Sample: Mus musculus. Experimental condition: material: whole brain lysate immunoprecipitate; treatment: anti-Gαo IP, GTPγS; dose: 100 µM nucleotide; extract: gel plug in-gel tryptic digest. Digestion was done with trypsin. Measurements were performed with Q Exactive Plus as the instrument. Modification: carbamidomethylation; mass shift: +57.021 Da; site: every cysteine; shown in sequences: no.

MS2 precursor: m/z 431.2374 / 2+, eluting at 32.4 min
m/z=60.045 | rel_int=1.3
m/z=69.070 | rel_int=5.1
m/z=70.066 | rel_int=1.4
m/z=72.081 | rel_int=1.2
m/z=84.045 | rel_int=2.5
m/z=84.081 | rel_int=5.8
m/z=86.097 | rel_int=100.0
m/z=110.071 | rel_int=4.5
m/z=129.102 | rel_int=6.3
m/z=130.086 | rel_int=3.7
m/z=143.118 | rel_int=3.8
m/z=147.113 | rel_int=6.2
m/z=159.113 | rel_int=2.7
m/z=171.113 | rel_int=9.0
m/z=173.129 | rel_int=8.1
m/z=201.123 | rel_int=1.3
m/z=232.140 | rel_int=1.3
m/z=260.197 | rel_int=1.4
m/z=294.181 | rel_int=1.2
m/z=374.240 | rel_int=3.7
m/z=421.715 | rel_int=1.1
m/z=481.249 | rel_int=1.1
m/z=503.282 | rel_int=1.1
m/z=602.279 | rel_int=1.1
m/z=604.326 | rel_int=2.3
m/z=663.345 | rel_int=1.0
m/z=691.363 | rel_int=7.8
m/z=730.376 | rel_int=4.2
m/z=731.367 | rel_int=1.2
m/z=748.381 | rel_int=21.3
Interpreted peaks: y1 147.113 | y2 260.197 | y3 374.240 | y4 503.282 | y5 604.326 | y6 691.363 | y7 748.381 | b2 171.113 | b6 602.279 | y1-18 129.102 | y1-17 130.086 | y7-18 730.376 | a2 143.118 | imm S 60.045 | imm E-18 84.045 | imm K-17 84.081 | imm L/I 86.097
ID: IGSTENLK, probability 99%
Modifications: none | Molecular formula: C36H64N10O14 | Mass error: -0.1 ppm | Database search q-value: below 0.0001 | Order not shown by the fragments: none